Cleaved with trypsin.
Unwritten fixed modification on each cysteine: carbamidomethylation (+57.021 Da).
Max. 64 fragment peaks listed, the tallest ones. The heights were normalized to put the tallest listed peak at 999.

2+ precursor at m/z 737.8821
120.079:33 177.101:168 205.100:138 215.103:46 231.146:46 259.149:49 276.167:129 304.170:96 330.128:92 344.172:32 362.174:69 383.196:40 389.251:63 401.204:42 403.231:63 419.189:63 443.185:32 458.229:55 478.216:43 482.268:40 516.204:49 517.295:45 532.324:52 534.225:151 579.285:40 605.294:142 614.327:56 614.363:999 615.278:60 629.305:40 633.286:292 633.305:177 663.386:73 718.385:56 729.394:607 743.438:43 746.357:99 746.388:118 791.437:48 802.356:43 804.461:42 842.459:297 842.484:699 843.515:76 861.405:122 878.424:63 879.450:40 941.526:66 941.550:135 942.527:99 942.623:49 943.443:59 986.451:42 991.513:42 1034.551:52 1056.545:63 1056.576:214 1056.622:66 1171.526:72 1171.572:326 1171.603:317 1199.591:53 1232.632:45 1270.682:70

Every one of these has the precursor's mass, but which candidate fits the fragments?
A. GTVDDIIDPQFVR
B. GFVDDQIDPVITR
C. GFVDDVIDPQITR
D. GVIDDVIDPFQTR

Answer: C

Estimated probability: 0.99
Peak labels: 276.17 y2 | 389.25 y3 | 614.36 y5 | 729.39 y6 | 842.48 y7 | 941.55 y8 | 1056.58 y9 | 1171.60 y10 | 1270.68 y11 | 205.10 b2 | 304.17 b3 | 419.19 b4 | 534.23 b5 | 633.29 b6 | 746.36 b7 | 861.41 b8 | 1199.59 b11 | 516.20 b5-H2O | 615.28 b6-H2O | 177.10 a2 | 605.29 a6 | 718.39 a7 | 215.10 VD internal | 362.17 FVD internal | 120.08 immonium F